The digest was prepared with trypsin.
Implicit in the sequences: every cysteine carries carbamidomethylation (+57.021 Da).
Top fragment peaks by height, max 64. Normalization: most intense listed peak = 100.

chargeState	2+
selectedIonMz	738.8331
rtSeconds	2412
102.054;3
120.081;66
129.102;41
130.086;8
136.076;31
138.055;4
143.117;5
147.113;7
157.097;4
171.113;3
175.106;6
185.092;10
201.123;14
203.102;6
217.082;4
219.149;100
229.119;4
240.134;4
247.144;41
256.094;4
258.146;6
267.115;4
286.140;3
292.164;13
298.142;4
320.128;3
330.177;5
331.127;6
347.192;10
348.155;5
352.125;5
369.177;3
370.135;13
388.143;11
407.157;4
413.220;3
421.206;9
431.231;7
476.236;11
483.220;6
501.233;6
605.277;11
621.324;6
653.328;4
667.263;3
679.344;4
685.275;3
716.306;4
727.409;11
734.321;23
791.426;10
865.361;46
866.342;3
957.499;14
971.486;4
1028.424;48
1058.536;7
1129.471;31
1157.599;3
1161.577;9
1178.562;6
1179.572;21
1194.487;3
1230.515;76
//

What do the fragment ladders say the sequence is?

In neutral form, the 2+ precursor at m/z 738.8331 has a mass of 1475.652 Da.

y fragments, read from the C-terminus, starting with one water and one proton (19.018):
y1 147.113: +128.095 = K
y3 347.192: +200.079 = a mass that would fit A + E
y4 476.236: +129.044 = E
y5 605.277: +129.041 = E
y6 734.321: +129.044 = E
y7 865.361: +131.040 = M
y8 1028.424: +163.063 = Y
y9 1129.471: +101.047 = T
y10 1230.515: +101.044 = T
From the final y ion to the full peptide (MH+): 246.14 = a mass that would fit F + V

Combined: <gap 246.14>TTYMEEE<gap 200.079>K. These steps give only the mass of each gap.

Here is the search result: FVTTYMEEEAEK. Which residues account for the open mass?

The gap of 246.14 is FV, calculated 246.137.
The gap of 200.079 is AE, calculated 200.080.
Its calculated mass is 1475.649 Da, and the precursor gives 1475.652.

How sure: 0.99
Annotation: 102.054 -> imm E | 120.081 -> imm F | 129.102 -> y1-H2O | 130.086 -> y1-NH3 | 136.076 -> imm Y | 147.113 -> y1 | 175.106 -> internal TT-CO | 185.092 -> internal TT-H2O | 201.123 -> internal VT | 203.102 -> internal TT | 219.149 -> a2 | 247.144 -> b2 | 258.146 -> y2-H2O | 347.192 -> y3 | 431.231 -> b4-H2O | 476.236 -> y4 | 605.277 -> y5 | 716.306 -> y6-H2O | 734.321 -> y6 | 865.361 -> y7 | 1028.424 -> y8 | 1129.471 -> y9 | 1230.515 -> y10